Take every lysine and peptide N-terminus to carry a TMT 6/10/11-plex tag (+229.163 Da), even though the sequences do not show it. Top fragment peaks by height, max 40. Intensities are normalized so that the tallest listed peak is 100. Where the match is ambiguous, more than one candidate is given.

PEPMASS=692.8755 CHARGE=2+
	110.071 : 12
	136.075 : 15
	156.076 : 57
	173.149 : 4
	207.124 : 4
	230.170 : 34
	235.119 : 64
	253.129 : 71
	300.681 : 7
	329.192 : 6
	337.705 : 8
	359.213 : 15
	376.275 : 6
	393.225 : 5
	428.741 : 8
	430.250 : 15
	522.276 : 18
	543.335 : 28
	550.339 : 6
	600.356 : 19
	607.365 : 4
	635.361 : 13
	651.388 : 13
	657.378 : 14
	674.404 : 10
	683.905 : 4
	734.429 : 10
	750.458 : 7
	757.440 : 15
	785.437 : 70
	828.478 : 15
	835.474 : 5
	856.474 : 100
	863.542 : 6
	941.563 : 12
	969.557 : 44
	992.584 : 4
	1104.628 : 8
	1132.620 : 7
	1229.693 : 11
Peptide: EALGGQALYPH [0.99]
Modifications: only the fixed ones | Calculated monoisotopic mass: 1383.7350 Da | Error: +1.1 ppm | Intensity explained: 79% | Cleavages seen: 10 of 10 | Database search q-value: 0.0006 | Observed mass: 1383.736 Da | Specificity: one end was not made by the enzyme
Annotation: 110.071 H immonium, 136.075 Y immonium, 156.076 y1, 230.170 whole tag, 235.119 y2-H2O, 253.129 y2, 359.213 b1, 430.250 b2, 543.335 b3, 600.356 b4, 657.378 b5, 757.440 a6, 785.437 b6, 828.478 a7, 856.474 b7, 941.563 a8, 969.557 b8, 1104.628 a9, 1132.620 b9

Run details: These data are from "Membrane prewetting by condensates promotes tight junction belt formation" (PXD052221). The sample under study is from Canis lupus familiaris. Digestion of the proteins employed trypsin. Mass spectrometer: Orbitrap Fusion Lumos.